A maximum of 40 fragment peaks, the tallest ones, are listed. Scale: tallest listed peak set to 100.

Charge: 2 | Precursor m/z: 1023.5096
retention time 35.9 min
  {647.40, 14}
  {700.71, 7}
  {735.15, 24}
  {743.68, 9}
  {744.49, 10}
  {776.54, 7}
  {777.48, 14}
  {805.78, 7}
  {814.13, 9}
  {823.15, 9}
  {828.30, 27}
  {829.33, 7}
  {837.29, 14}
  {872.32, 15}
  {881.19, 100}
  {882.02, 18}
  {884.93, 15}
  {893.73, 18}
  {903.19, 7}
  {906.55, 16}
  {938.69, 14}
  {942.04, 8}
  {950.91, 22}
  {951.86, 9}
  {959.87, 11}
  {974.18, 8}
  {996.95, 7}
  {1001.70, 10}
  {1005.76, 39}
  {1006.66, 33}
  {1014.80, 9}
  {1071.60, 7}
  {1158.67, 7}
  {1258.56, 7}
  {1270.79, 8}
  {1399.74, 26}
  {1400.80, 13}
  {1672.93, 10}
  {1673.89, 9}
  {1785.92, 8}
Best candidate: VADHTFSRNELESWLNK
Confidence in the match: 99%
Could also be: n/a
Calculated monoisotopic mass: 2044.9967 Da
Explained intensity: 45%
Backbone bonds with an ion: 7 of 16
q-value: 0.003
Protein: 3-dehydroquinate synthase (aroB, P31102)
Residues: 339-355
Taxon: Bacillus subtilis
Precursor neutral mass: 2045.005 Da
Peak labels: y5+ at 647.40, b12++ at 700.71, y6+ at 776.54, b14++ at 837.29, y14++ at 881.19, b15++ at 893.73, y15++ at 938.69, y16++ at 974.18, y8-NH3+ at 1001.70, prec-H2O++ at 1014.80, b11+ or y10-H2O+ at 1270.79, b12+ at 1399.74, b12+ iso1 at 1400.80, b14+ at 1672.93, b14+ iso1 at 1673.89, b15+ at 1785.92

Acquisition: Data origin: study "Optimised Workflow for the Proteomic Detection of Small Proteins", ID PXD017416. The sample comes from Bacillus subtilis subsp. subtilis str. 168. Experimental condition: strain: 168 trp+; material: cells (intracellular proteins); extract: Lys-C digest; method: LTQ Orbitrap Elite, CID. Fragmentation: CID. Low-resolution MS/MS; allow 0.5 m/z on fragment masses.